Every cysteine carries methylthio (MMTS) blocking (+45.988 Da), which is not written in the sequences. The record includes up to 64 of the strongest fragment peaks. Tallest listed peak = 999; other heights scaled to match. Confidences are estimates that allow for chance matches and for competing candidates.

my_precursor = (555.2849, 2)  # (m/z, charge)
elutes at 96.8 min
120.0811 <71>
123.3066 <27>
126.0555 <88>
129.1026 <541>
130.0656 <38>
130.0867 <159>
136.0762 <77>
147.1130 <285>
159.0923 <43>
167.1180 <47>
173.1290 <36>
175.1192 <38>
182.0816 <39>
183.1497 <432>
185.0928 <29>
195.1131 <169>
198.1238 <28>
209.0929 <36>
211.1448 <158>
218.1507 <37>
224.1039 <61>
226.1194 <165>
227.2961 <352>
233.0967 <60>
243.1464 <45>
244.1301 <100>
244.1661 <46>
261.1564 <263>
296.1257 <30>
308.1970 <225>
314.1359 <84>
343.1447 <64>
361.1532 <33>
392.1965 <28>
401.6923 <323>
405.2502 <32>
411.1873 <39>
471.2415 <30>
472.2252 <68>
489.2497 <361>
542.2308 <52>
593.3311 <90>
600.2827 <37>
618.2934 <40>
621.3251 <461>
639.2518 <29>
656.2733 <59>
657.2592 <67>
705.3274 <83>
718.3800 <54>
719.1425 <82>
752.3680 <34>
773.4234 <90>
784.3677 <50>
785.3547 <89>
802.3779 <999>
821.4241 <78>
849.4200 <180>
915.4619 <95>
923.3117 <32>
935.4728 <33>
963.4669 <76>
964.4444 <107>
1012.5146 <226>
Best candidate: PPIPSEPMNK
Est. probability: 0.99
Theoretical neutral mass: 1108.5587 Da | Explained intensity: 78% | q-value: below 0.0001 | Measured neutral mass: 1108.555 Da | Termini: one end was not made by the enzyme
Annotation:
m/z 802.38: y7
m/z 129.10: y1-H2O
m/z 621.33: b6
m/z 183.15: int(PI-CO)
m/z 489.25: y4
m/z 401.69: y7 2+
m/z 147.11: y1
m/z 261.16: y2
m/z 1012.51: y9
m/z 308.20: b3
m/z 849.42: b8
m/z 195.11: b2
m/z 130.09: y1-NH3
m/z 211.14: int(PI)
m/z 244.13: y2-NH3
m/z 915.46: y8
m/z 593.33: a6
m/z 785.35: y7-NH3
m/z 314.14: int(PSE)
m/z 705.33: y6
m/z 821.42: a8
m/z 963.47: b9
m/z 472.23: y4-NH3
m/z 343.14: int(PMN)
m/z 656.27: int(PSEPMN)
m/z 718.38: b7
m/z 542.23: int(PSEPM)
m/z 784.37: y7-H2O
m/z 167.12: a2
m/z 243.15: y2-H2O
m/z 618.29: y5
m/z 411.19: int(PSEP)
m/z 600.28: y5-H2O
m/z 935.47: a9
m/z 405.25: b4
m/z 296.13: int(PSE-H2O)
m/z 471.24: y4-H2O
m/z 185.09: int(PS)
m/z 392.20: y3

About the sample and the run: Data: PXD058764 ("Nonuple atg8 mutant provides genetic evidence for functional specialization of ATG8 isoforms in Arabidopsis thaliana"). Organism: Arabidopsis thaliana. The study tests whether the nine ATG8 isoforms of Arabidopsis thaliana have specialised functions, using a nonuple atg8 mutant complemented with single isoforms. Proximity labelling proteomics (TurboID fused to ATG8A or ATG8H, with TurboID alone as control) in seedlings under nitrogen starvation or control medium identifies isoform-specific interactors. Protein cleavage by trypsin. Instrument and fragmentation method: Orbitrap Exploris 480, HCD.